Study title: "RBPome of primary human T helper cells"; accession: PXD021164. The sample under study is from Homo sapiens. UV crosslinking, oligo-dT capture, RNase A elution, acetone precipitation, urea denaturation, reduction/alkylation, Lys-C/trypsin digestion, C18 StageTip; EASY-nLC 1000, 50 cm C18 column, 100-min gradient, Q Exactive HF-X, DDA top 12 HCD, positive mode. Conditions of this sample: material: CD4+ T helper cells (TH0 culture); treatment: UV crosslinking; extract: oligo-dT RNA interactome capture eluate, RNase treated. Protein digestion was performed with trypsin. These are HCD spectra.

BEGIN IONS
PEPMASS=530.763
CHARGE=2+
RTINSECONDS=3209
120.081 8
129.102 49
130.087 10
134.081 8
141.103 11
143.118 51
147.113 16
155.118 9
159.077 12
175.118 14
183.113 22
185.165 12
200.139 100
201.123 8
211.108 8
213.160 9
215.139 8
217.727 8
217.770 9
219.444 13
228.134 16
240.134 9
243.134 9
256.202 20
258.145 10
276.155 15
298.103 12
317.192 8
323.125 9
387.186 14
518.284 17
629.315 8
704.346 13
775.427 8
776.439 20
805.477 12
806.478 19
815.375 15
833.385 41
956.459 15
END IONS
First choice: NLEE(+57.02)LEEK
Est. probability: 0.80
Other possibilities: NLE(+57.02)ELEEK, 0.10
Same sequence; the site is what is uncertain.
From protein: Ras GTPase-activating protein-binding protein 2 (G3BP2, Q9UN86)
Peak annotations, taking the likeliest candidate:
| m/z | ion |
|---|---|
| 147.11 | y1 |
| 276.16 | y2 |
| 518.28 | y4 |
| 704.35 | y5 |
| 833.39 | y6 |
| 228.13 | b2 |
| 129.10 | y1-H2O |
| 130.09 | y1-NH3 |
| 258.15 | y2-H2O |
| 387.19 | y3-H2O |
| 815.38 | y6-H2O |
| 211.11 | b2-NH3 |
| 200.14 | a2 |
| 215.14 | internal LE-CO |
| 243.13 | internal LE |